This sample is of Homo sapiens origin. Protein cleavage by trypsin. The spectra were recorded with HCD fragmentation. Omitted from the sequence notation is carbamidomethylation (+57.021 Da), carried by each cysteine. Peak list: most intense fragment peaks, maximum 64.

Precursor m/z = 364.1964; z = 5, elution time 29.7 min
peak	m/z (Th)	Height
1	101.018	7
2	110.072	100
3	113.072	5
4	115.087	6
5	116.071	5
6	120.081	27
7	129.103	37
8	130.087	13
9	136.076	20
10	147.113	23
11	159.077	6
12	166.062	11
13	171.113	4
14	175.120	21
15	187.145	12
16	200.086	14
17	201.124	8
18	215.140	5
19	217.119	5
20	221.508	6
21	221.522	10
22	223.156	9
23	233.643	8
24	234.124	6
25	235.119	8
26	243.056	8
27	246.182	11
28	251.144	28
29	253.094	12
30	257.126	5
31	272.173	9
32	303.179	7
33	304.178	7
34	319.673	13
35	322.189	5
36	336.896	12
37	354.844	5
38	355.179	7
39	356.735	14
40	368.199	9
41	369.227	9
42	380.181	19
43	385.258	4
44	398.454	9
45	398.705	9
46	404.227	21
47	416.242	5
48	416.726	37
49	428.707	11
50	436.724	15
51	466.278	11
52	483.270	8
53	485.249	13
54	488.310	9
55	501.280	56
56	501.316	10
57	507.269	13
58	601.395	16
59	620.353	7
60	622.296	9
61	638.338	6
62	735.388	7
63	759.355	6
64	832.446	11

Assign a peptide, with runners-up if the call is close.
1) LLHGQALHDPPHPTQR, high

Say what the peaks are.
175.120 → y1+
303.179 → y2+
404.227 → y3+
501.280 → y4+
251.144 → y4++
638.338 → y5+
319.673 → y5++
735.388 → y6+
368.199 → y6++
832.446 → y7+
416.726 → y7++
485.249 → y13+++
620.353 → b6+
483.270 → y4-H2O+
235.119 → PH internal
253.094 → HD internal
257.126 → GQA internal
322.189 → ALH internal
110.072 → Imm-H

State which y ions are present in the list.
y1, y2, y3, y4, y5, y6, y7 and y13.

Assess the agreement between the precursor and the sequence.
Referenced to the computed m/z of 364.1971, the error is -2.0 ppm.

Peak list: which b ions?
b6.

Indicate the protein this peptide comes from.
Uroplakin-3b (UPK3B, Q9BT76), residues 269 to 284.